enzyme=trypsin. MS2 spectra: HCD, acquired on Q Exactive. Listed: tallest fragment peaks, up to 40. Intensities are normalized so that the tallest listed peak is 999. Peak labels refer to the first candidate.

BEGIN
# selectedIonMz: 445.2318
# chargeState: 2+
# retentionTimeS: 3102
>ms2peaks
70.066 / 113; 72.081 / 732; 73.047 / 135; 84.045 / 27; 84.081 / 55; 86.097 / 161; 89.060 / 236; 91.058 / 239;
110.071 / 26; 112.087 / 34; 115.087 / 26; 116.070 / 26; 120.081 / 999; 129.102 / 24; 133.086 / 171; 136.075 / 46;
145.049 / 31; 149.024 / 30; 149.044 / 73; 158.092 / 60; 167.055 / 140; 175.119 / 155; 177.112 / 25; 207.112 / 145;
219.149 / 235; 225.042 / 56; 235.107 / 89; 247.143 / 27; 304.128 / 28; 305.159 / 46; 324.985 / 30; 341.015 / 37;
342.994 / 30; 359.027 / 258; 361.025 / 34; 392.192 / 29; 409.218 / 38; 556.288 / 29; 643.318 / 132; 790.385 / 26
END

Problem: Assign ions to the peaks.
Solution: 175.119 (y1), 409.218 (y3), 556.288 (y4), 643.318 (y5), 790.385 (y6), 247.143 (b2), 158.092 (y1-NH3), 305.159 (y2-NH3), 392.192 (y3-NH3), 219.149 (a2), 207.112 (int FS-CO), 235.107 (int FS), 72.081 (imm(V)), 112.087 (imm(R-NH3)), 120.081 (imm(F))

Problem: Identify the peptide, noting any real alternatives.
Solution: VFSFSFR
Confidence: 99%

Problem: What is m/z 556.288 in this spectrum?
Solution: m/z 556.288 is due to y4, that is, the last 4 residues (FSFR), charge 1+.

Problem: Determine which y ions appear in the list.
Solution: y1, y3, y4, y5 and y6.